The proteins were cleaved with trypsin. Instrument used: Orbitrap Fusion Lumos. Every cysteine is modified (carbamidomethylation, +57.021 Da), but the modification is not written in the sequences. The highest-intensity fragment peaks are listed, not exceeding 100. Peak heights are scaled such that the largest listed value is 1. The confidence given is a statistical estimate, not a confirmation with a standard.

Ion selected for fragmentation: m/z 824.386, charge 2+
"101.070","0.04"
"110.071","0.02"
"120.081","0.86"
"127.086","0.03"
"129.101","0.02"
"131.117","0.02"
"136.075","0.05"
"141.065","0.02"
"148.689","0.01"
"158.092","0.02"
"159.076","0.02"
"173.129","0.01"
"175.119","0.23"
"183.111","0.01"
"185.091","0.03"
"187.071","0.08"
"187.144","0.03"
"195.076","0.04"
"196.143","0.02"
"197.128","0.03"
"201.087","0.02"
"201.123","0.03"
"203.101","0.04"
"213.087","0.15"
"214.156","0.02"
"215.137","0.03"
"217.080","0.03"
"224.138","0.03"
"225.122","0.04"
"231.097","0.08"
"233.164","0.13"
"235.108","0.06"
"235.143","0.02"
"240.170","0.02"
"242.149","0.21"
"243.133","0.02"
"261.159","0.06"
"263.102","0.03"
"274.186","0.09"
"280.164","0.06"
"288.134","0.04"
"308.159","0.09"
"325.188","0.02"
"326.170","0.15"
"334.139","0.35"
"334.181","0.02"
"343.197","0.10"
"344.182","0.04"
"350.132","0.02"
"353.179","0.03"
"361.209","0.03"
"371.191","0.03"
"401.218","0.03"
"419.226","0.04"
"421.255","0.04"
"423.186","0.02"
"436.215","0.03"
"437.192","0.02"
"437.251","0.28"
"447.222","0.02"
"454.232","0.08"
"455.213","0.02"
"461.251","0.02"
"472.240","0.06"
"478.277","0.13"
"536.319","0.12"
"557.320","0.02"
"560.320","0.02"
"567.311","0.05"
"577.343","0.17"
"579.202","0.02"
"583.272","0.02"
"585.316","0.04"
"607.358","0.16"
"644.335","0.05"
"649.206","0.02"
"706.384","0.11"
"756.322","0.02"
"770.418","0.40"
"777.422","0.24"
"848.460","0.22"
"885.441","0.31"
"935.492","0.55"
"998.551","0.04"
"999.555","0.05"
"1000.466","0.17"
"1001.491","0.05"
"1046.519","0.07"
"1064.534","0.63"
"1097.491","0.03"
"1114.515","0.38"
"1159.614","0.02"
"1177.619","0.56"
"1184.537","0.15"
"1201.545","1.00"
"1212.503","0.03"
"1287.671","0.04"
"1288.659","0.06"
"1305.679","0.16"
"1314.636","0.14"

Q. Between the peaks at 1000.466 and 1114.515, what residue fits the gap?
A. The spacing comes out at 114.049. That corresponds to asparagine (N), residue mass 114.043.

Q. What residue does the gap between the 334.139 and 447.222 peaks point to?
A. Peak-to-peak difference 113.083; matches leucine or isoleucine (L/I), residue mass 113.084.

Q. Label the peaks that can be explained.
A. {"1201.545": "y10", "120.081": "immonium F", "770.418": "y6", "1114.515": "y9", "334.139": "b3", "885.441": "y7", "437.251": "y3", "175.119": "y1", "1000.466": "y8", "607.358": "y5", "1314.636": "y11", "233.164": "internal FL-CO", "536.319": "y4", "274.186": "y2", "187.071": "b2", "235.108": "internal YA", "261.159": "internal FL", "136.075": "immonium Y", "419.226": "a4", "263.102": "internal DF", "1097.491": "y9-NH3", "201.123": "internal LS", "447.222": "b4", "159.076": "a2", "350.132": "internal DYA", "158.092": "y1-NH3", "173.129": "internal LS-CO", "183.111": "internal LS-H2O"}

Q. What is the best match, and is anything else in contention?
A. ADFLSNDDYAVYVR [0.99]

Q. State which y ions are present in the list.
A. y1, y2, y3, y4, y5, y6, y7, y8, y9, y10 and y11.

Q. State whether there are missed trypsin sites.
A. The peptide contains none.

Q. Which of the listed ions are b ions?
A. b2, b3 and b4.

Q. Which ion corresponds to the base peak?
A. The signal at m/z 1201.545 corresponds to y10, namely the last 10 residues (SNDDYAVYVR), charge 1+.